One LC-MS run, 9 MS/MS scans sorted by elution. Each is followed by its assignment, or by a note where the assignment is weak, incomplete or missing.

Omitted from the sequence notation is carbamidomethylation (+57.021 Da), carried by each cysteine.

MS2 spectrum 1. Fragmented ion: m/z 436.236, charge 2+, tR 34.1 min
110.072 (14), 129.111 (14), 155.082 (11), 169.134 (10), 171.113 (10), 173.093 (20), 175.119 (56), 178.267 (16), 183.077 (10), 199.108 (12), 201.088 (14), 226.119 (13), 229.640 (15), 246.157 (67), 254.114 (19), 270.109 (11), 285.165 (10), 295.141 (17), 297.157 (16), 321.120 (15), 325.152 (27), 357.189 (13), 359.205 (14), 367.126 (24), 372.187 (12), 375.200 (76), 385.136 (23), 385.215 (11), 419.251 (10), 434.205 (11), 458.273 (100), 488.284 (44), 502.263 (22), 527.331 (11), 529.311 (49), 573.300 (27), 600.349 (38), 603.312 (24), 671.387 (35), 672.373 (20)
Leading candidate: EAAAAPSRV, very likely
Mods: none; Cleavages seen: 4 of 8; Measured neutral mass: 870.457 Da
Interpreted peaks:
y4 458.273
y5 529.311
y6 600.349
y7 671.387
b4-18 325.152
a2 173.093
b3-18 254.114
y4(2+) 229.640
b2 201.088
b2-18 183.077

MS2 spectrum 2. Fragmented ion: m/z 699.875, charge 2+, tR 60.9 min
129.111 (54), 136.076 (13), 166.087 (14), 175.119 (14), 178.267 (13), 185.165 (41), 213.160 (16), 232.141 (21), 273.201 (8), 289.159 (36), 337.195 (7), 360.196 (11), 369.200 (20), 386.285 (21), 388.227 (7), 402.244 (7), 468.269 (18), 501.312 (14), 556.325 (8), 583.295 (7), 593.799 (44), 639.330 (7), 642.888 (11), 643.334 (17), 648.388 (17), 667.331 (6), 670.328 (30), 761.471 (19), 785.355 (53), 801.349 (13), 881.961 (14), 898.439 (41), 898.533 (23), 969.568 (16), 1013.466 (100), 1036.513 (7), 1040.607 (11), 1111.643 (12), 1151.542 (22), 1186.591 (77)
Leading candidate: NM(ox)PEPISVAVLGR, long shot
Measured neutral mass: 1397.735 Da
Interpreted peaks:
b7 785.355
y2 232.141
y1 175.119
y10 1040.607
b10-18 1036.513

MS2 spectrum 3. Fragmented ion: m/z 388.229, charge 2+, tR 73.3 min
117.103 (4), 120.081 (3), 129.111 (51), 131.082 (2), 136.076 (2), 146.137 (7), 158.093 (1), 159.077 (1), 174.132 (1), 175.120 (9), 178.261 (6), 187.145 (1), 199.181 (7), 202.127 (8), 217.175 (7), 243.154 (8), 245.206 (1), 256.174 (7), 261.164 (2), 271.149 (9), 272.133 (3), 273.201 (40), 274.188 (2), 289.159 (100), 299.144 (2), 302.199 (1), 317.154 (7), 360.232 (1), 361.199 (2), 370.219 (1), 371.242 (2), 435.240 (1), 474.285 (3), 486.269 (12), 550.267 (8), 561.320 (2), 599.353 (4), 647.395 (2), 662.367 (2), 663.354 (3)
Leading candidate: LTVMVGR, toss-up
Measured neutral mass: 774.443 Da
Interpreted peaks:
y1 175.120
y5 561.320
y6 662.367
a2 187.145
y1-17 158.093

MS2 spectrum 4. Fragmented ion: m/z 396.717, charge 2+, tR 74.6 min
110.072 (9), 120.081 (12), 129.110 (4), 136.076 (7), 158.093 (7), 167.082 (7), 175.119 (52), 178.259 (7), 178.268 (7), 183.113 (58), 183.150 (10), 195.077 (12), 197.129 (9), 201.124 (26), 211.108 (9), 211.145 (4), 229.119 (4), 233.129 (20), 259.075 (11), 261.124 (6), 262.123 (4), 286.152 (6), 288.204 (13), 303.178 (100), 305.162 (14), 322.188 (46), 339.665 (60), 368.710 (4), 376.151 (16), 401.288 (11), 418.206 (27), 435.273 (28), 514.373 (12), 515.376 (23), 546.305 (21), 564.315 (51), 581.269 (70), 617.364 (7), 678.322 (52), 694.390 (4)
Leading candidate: no reliable match
Measured neutral mass: 791.419 Da

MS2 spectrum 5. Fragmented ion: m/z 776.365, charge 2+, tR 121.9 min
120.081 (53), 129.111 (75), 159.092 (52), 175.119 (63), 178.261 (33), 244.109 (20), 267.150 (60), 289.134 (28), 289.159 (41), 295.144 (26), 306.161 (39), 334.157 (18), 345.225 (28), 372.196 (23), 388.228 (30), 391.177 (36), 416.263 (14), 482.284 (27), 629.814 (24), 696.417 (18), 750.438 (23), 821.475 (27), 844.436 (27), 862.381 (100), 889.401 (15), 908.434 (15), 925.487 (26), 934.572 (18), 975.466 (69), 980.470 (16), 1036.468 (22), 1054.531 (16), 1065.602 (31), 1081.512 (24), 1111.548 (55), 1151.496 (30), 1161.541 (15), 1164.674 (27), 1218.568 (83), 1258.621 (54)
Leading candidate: WFGWISGENYHR, likely
Measured neutral mass: 1550.715 Da
Interpreted peaks:
y7 862.381
y10 1218.568
y8 975.466
y1 175.119
immonium F 120.081
immonium W 159.092
a2 306.161
b3 391.177
b2 334.157
y9 1161.541

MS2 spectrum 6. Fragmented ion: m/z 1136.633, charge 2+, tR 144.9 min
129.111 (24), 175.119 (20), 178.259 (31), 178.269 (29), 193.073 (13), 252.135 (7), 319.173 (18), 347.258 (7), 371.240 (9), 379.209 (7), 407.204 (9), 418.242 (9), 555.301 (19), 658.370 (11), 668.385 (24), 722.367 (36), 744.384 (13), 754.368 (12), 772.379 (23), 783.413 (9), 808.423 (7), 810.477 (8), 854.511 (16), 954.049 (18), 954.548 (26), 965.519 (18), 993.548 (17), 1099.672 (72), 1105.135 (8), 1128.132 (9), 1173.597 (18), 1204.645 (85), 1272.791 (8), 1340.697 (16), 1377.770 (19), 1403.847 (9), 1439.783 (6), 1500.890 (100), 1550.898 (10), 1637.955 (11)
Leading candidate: none found
Measured neutral mass: 2271.251 Da

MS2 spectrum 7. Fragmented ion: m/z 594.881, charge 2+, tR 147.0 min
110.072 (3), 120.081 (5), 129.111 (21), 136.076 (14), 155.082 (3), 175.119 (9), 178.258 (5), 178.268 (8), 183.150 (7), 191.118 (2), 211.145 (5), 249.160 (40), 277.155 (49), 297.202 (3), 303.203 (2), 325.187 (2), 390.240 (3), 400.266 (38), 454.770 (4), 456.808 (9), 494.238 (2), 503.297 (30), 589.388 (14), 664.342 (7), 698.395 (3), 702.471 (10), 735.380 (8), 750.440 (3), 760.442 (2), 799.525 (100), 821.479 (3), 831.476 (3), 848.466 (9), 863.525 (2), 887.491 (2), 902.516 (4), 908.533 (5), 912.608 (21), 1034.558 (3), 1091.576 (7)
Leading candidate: none found
Measured neutral mass: 1187.747 Da

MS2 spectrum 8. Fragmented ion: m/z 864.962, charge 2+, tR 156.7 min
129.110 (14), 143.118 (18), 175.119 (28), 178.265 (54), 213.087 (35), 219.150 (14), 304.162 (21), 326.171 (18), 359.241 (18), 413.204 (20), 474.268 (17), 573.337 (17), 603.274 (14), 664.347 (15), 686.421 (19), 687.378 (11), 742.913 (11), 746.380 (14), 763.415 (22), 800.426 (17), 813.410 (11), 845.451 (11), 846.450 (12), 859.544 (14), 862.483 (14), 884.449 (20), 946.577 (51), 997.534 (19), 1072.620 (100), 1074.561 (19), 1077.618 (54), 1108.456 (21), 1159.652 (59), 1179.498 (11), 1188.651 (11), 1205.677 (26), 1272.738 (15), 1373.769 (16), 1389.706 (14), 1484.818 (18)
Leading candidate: LAGVDSIDIVGSLDQAR, toss-up or IDPSRASRVVADMVGR, long shot
More than one sequence is compatible with the scan.
Measured neutral mass: 1727.909 Da
Interpreted peaks, assuming the first:
y1 175.119
y7 746.380
y8 isotope 846.450
y8 845.451
Probable co-eluting peptide: LREDLADALMTDAAGDDAFSPDER (3+, m/z 865.40): y2 304.162, y5 603.274, b7 813.410, b8 884.449, b9 997.534, y10 1108.456, y11 1179.498

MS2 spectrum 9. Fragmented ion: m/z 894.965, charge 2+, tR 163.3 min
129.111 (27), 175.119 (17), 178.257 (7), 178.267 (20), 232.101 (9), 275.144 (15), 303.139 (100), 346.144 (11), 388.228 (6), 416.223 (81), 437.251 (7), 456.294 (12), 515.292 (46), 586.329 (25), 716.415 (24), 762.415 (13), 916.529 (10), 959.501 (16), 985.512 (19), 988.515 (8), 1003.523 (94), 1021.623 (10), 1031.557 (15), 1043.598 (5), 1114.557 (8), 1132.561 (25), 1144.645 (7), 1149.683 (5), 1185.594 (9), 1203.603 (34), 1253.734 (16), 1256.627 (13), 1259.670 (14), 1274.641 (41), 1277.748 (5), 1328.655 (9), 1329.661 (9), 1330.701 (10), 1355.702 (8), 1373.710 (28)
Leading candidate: unassigned
Measured neutral mass: 1787.915 Da

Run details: The material is from Rhizobium etli CFN 42. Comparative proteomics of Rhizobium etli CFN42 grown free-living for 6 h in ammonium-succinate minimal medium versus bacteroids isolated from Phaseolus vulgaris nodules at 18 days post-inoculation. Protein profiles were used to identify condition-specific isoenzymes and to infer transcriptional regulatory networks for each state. The proteins underwent trypsin digestion. The peptide ions were fragmented by HCD; the mass spectrometer was LTQ.